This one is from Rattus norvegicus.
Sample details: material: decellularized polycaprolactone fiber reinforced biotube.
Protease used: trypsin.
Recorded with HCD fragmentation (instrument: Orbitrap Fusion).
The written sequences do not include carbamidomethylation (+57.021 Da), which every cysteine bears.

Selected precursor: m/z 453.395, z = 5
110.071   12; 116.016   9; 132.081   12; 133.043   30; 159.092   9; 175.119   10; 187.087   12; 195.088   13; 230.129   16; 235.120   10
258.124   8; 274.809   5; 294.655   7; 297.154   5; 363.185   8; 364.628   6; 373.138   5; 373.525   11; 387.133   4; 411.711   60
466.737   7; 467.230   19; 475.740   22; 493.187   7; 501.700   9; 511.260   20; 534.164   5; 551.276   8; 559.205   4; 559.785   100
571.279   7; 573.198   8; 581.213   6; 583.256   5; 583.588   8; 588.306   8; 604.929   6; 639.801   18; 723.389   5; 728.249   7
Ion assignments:
175.119  y1
588.306  y4
294.655  y4^2+
363.185  y5^2+
411.711  y6^2+
274.809  y6^3+
475.740  y7^2+
511.260  y8^2+
559.785  y9^2+
373.525  y9^3+
639.801  y10^2+
258.124  b2
493.187  b8^2+
573.198  b9^2+
571.279  y4-NH3
467.230  y7-NH3^2+
551.276  y9-NH3^2+
230.129  a2
195.088  internal GH
235.120  internal HP
297.154  internal PAQ
387.133  internal PCE
110.071  imm H
133.043  imm C(cam)
159.092  imm W
Sequence: AWGHPCEM[+15.9949]CPAQPHPCRR (99%)
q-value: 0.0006 | Species: Rattus norvegicus | Residues the ladder does not order: A1-W2, G3-M8, P15-R17